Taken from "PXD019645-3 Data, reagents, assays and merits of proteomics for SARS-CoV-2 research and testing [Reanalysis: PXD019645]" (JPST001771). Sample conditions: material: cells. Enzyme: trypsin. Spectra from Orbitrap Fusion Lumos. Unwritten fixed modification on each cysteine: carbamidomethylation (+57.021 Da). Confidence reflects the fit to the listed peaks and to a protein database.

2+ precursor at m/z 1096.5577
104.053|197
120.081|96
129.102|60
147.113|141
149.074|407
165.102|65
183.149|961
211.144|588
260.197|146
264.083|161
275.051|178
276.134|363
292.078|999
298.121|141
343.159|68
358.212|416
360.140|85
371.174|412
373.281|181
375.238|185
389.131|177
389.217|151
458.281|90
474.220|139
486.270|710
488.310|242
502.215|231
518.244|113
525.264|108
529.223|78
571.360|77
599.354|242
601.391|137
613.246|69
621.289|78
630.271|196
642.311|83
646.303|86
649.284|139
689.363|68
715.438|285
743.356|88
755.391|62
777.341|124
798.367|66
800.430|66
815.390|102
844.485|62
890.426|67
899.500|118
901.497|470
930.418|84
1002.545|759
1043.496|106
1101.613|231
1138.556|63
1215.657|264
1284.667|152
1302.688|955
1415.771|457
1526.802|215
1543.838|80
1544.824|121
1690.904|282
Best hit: MCPIFQISNVTGENLDLLK (near certain)
Mods: only the fixed ones | Matched intensity: 80% | Backbone bonds with an ion: 16 of 18 | Neutral mass: 2191.101 Da
Matched peaks: 147.113 [y1], 260.197 [y2], 373.281 [y3], 488.310 [y4], 601.391 [y5], 715.438 [y6], 901.497 [y8], 1002.545 [y9], 1101.613 [y10], 1215.657 [y11], 1302.688 [y12], 1415.771 [y13], 1543.838 [y14], 1690.904 [y15], 292.078 [b2], 389.131 [b3], 502.215 [b4], 649.284 [b5], 777.341 [b6], 890.426 [b7], 129.102 [y1-H2O], 1284.667 [y12-H2O], 1526.802 [y14-NH3], 264.083 [a2], 474.220 [a4], 621.289 [a5], 183.149 [int. PI-CO], 211.144 [int. PI], 276.134 [int. FQ], 343.159 [int. NLD], 358.212 [int. PIF], 371.174 [int. CPI], 389.217 [int. IFQ], 486.270 [int. PIFQ], 518.244 [int. CPIF], 599.354 [int. PIFQI], 104.053 [M immonium], 120.081 [F immonium]